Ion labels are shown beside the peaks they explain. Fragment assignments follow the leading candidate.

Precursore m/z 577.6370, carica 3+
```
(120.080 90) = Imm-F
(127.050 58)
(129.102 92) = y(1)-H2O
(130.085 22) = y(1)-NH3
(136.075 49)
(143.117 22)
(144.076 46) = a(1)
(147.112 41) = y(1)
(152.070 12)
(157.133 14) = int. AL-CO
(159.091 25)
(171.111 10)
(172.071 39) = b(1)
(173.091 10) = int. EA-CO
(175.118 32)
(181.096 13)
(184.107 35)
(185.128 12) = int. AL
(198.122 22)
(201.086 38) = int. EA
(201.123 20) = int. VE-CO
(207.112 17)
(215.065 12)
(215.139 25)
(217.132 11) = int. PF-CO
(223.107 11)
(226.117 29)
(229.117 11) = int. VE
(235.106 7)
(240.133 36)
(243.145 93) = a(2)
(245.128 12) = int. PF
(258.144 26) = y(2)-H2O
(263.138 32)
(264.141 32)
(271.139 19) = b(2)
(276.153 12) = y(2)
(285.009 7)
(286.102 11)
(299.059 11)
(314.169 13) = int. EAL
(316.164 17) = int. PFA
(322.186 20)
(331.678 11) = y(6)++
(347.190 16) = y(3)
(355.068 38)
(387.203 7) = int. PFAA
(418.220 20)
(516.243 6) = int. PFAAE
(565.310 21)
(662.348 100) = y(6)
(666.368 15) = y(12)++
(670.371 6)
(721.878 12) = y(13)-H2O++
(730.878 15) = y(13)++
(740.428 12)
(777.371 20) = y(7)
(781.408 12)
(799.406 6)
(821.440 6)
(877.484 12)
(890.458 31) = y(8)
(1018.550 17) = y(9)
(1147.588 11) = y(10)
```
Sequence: (+57.02)-NVEALEKLDPFAAEK (probable)
PTMs: carbamidomethylation on the N-terminus
Molecular formula: C77H123N19O26
Mass error: +0.3 ppm
Cleavages seen: 11 of 14
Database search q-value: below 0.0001
Protein match: Large ribosomal subunit protein uL4 C-terminal domain-containing protein (PHATRDRAFT_51018, B7G1Y6)
Taxon: Phaeodactylum tricornutum
Neutral mass: 1729.889 Da

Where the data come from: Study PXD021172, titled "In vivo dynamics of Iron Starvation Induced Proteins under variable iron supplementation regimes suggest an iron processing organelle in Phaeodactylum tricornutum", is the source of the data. Taxonomy: Phaeodactylum tricornutum. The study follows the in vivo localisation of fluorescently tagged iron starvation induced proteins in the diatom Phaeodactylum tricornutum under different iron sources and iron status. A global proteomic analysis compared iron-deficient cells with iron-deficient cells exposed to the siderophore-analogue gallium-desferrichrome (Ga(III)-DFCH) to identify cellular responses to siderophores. Sample conditions: material: cells. Protein cleavage by trypsin. MS/MS acquired on Q Exactive Plus.